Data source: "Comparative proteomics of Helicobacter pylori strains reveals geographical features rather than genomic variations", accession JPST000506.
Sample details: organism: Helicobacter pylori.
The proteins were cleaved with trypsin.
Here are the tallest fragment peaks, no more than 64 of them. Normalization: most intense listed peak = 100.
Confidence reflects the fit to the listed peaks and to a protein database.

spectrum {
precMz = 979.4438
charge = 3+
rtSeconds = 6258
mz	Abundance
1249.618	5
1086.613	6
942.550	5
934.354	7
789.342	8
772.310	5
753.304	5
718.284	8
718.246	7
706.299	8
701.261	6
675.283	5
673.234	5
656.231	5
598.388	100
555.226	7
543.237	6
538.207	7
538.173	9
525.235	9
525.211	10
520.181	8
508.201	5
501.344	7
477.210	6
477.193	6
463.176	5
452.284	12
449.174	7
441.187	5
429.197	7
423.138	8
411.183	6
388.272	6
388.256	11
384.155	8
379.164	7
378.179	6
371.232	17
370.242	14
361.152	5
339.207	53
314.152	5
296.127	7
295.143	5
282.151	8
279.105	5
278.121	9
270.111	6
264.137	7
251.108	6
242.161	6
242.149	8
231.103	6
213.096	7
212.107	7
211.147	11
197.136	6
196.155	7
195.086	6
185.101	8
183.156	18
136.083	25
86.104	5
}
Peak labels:
m/z 598.388: y5
m/z 339.207: PIQ internal
m/z 371.232: y3-17
m/z 370.242: y3-18
m/z 452.284: IPIQ internal
m/z 388.256: y3
m/z 525.235: b5-18
m/z 789.342: b7-18
m/z 706.299: b6
m/z 384.155: PDGN internal
m/z 212.107: b2
m/z 501.344: y4
m/z 296.127: b3-17
m/z 429.197: PTTE internal
m/z 449.174: NGNY internal
m/z 270.111: PDG internal
m/z 543.237: b5
m/z 477.193: TYPD internal
m/z 1086.613: y11
m/z 942.550: y9
m/z 295.143: b3-18
Possible identities:
* NPTTEYTYPDGNGNYYSGGSSIPIQLK - fairly high, 90%
Formula: C130H190N32O46; Mass error: -14.2 ppm; Explained intensity: 50%; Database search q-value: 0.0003; Precursor neutral mass: 2935.310 Da